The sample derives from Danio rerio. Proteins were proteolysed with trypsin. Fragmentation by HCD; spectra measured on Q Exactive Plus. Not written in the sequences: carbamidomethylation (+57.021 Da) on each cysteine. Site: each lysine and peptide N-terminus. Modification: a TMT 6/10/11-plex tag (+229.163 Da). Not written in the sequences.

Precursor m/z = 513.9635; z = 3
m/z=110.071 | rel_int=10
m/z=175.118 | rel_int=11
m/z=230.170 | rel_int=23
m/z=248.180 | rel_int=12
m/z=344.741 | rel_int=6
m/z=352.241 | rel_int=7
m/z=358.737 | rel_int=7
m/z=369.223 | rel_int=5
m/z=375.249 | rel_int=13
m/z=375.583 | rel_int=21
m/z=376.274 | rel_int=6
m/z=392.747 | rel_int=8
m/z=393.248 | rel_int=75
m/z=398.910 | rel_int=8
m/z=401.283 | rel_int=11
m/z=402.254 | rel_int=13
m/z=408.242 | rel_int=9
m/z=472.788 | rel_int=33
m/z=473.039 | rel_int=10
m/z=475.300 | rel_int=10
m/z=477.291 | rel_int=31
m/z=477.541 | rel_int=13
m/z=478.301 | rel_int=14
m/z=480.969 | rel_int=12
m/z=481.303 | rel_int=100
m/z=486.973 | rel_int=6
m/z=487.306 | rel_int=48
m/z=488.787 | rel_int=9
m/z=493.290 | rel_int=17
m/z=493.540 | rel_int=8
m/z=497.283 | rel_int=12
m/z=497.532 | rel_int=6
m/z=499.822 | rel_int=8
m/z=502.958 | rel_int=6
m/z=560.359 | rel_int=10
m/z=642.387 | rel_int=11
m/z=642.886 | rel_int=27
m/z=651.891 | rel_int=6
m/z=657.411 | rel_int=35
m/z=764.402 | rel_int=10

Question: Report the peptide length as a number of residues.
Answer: The peptide has 7 residues.

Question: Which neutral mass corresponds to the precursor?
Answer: That works out to 1538.869 Da: (m/z − 1.00728) × 3.

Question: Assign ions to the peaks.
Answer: 376.274 = y1, 560.359 = y3, 657.411 = y4, 358.737 = b2(2+), 393.248 = b3-H3PO4(2+), 481.303 = parent-H3PO4(3+), 230.170 = intact tag

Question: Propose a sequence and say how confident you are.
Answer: KES(ph)PPSK
Match confidence: almost certain, 98%
Runners-up: n/a

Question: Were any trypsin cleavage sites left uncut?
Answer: Missed sites: 1, after K1.

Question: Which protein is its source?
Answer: Nuclear casein kinase and cyclin-dependent kinase substrate 1 (nucks1a, Q66I37), residues 271 to 277.

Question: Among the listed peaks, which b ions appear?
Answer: b2.